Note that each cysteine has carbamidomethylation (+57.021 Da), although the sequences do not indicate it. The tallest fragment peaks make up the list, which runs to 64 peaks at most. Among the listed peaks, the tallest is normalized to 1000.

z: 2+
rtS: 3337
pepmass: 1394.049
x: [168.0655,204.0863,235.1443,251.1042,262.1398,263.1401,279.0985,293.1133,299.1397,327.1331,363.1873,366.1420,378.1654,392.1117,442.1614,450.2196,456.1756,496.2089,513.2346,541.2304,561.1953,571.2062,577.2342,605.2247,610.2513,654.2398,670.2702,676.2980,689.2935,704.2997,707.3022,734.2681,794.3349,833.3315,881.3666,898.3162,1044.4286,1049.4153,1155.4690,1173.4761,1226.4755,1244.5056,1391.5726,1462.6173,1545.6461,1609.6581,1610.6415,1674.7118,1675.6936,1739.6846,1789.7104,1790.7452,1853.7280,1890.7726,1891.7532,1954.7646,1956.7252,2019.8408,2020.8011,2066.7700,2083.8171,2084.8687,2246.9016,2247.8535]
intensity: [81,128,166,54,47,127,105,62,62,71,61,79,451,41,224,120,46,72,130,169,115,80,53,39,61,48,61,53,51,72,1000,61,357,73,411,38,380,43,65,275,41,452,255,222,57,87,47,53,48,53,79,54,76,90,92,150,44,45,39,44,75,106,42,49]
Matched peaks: 235.14 -> a2; 251.10 -> internal YS; 262.14 -> y2; 263.14 -> b2; 279.10 -> internal YD; 293.11 -> internal YE; 299.14 -> internal YY-CO; 327.13 -> internal YY; 363.19 -> y3; 378.17 -> b3; 392.11 -> internal DEM(+15.99); 442.16 -> internal YDY; 450.22 -> y4; 456.18 -> internal YYE; 513.23 -> a4; 541.23 -> b4; 561.20 -> internal PCSTD; 571.21 -> internal DYYE; 605.22 -> internal YDYY; 610.25 -> y5; 676.30 -> a5; 689.29 -> y6-H2O; 704.30 -> b5; 707.30 -> y6; 794.33 -> y7; 833.33 -> b6; 881.37 -> y8; 1044.43 -> y9; 1049.42 -> b8; 1155.47 -> y10-H2O; 1173.48 -> y10; 1244.51 -> y11; 1391.57 -> y12; 1462.62 -> y13; 1545.65 -> y14-CH4SO; 1609.66 -> y14; 1853.73 -> y16; 1890.77 -> y17-CH4SO; 1954.76 -> y17; 2066.77 -> y18-NH3; 2083.82 -> y18; 2246.90 -> y19
Peptide: VYDYYETDEM(+15.99)AFAEYSSPCSTDK
Match probability: 99%
Mods: oxidation on M10 | Theoretical neutral mass: 2786.0888 Da | Matched intensity: 83% | Bond coverage: 20 of 22 | Order taken from the database: V1-Y2, D22-K23

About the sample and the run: The sample derives from Mus musculus. The study asks how loss of the intracellular protein disulphide isomerase ERp5 (Pdia6) affects platelet ER stress and secretion, using mice with a platelet-specific ERp5 knockout (Pf4Cre+/ERp5fl/fl) and wild-type controls. Platelet lysates and thrombin-activated releasates were profiled by label-free proteomics. Conditions of this sample: genotype: wild type; material: platelet releasate; treatment: thrombin 0.5 U/ml; time: 5 min; sex: male. The enzyme used for digestion was trypsin. Fragmentation by HCD; spectra measured on Q Exactive HF.